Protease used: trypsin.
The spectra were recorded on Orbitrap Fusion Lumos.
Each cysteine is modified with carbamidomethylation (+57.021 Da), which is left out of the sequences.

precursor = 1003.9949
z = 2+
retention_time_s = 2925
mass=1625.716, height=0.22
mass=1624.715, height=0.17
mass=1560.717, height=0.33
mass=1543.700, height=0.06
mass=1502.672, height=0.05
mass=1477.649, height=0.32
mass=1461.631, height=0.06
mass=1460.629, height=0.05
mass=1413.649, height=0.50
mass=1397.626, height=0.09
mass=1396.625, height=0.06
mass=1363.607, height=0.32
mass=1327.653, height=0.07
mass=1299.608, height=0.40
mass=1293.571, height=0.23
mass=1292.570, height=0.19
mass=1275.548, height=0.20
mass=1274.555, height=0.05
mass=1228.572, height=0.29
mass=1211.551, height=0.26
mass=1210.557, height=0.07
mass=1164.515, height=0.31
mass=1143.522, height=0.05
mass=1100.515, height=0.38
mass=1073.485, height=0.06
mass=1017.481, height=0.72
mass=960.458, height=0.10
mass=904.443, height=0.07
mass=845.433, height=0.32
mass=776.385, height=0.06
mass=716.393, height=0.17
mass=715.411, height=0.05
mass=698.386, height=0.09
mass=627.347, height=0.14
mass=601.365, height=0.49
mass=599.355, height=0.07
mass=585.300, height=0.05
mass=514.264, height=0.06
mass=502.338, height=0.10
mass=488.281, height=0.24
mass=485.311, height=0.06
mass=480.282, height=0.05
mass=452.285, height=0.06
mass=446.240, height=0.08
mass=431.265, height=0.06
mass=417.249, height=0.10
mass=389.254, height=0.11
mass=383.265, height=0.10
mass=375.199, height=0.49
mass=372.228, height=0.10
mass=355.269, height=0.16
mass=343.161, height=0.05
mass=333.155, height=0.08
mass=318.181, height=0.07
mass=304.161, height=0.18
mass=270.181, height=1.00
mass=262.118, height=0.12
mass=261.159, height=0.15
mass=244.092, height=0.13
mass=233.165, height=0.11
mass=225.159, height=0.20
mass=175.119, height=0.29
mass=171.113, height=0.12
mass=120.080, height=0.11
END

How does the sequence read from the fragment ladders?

The precursor at m/z 1003.9949 with charge 2+ has a neutral mass of 2005.975 Da.

y ions, from the C-terminus, starting at water plus a proton (19.018):
y1 175.119: +156.101 = R
y2 304.161: +129.042 = E
y3 375.199: +71.038 = A
y4 488.281: +113.082 = L/I
y5 601.365: +113.084 = L/I
y6 716.393: +115.028 = D
y7 845.433: +129.040 = E
y8 960.458: +115.025 = D
y9 1017.481: +57.023 = G
y10 1164.515: +147.034 = M(+15.99)
y11 1292.570: +128.055 = Q
y12 1363.607: +71.037 = A
y13 1477.649: +114.042 = N
y14 1624.715: +147.066 = F
Difference between MH+ and the last y ion: 382.27 = an unassigned stretch

Take a proton (1.007) as the start and read the b series from the N-terminus:
b2 171.113: +170.106 = tentatively A + V, or G + L/I, order unknown
b3 270.181: +99.068 = V
b4 383.265: +113.084 = L/I
b(n) 715.411: +332.146 = an unassigned stretch

Reading, N- to C-terminus: <gap 170.106>VLFNAQM[Oxidation]GDEDLLAER (unresolved stretches are given as masses). Any L could be I.

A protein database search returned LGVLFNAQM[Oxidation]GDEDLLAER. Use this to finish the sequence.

170.106 = LG (calculated 170.106)
Whole peptide: calculated 2005.978 Da, measured 2005.975.

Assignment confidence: 0.99
Assignments: imm F (120.080); b2 (171.113); y1 (175.119); internal LF-28 (233.165); internal LF (261.159); internal FN (262.118); b3 (270.181); y2 (304.161); internal FNA (333.155); a4 (355.269); y3 (375.199); b4 (383.265); internal GVLF (417.249); internal LFNA (446.240); y4 (488.281); y5 (601.365); b6-17 (627.347); b7-17 (698.386); b7 (715.411); y6 (716.393); y7 (845.433); y8 (960.458); y9 (1017.481); y10-64 (1100.515); y10 (1164.515); y11-64 (1228.572); b12-17 (1274.555); y11-17 (1275.548); y11 (1292.570); y11+i (1293.571); y12-64 (1299.608); y12 (1363.607); y13-64 (1413.649); y13-17 (1460.629); y13-17+i (1461.631); y13 (1477.649); b14-17 (1502.672); y14-64 (1560.717); y14 (1624.715); y14+i (1625.716)